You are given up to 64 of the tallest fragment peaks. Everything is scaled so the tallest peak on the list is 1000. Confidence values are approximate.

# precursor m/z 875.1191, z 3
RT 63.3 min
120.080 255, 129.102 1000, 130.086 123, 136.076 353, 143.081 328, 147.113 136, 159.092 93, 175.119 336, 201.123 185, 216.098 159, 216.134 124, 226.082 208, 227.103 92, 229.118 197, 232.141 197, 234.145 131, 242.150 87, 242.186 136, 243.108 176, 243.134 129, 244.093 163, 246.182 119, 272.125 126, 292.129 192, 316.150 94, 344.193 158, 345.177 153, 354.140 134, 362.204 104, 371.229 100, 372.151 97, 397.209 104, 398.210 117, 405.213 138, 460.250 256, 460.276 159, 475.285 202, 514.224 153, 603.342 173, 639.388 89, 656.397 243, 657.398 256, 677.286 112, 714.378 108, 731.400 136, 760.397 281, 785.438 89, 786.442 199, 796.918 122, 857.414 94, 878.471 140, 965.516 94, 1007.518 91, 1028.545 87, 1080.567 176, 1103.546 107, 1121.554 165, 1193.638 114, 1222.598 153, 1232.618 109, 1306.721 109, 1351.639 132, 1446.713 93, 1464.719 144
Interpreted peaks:
- y1+ +K, 147.113
- y2+ +S, 234.145
- y3+ +Q, 362.204
- y4+ +L, 475.285
- y5+ +Q, 603.342
- y6+ +Q, 731.400
- y7+ +F, 878.471
- y8+ +E, 1007.518
- y9+ +N, 1121.554
- y10+ +T, 1222.598
- y11+ +E, 1351.639
- y12+ +L, 1464.719
- y13++ +K, 796.918
- b1+ +[Carbamyl]-V, 143.081
- b2+ +E, 272.125
- b4+ +NQ, 514.224
- b5+ +Y, 677.286
- y1-H2O+, 129.102
- y1-NH3+, 130.086
- y2-H2O+, 216.134
- y3-H2O+, 344.193
- y3-NH3+, 345.177
- y6-NH3+, 714.378
- y9-H2O+, 1103.546
- y12-H2O+, 1446.713
- y16-NH3++, 965.516
- y20-NH3++, 1232.618
- int(ENQ-H2O), 354.140
- int(KLE), 371.229
- int(ENQ), 372.151
- int(YQL), 405.213
- immonium F, 120.080
- immonium Y, 136.076
Candidate: [Carbamyl]-VENQYQLLKLETNEFQQLQSK
Confidence: confident, 99%
Modifications: carbamylation on the N-terminus
Share of listed intensity explained: 54%
Species: Homo sapiens

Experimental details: The sample material stems from Homo sapiens. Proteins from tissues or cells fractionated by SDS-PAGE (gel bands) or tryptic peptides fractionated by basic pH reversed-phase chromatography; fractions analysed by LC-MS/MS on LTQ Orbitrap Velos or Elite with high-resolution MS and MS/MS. The sample: clinical group: histologically normal; time: fetal; material: testis; extract: basic reversed-phase peptide fractionation; method: basic reversed-phase fractionation, LTQ Orbitrap Elite; fraction: 11. Proteins were proteolysed with trypsin. These are HCD spectra.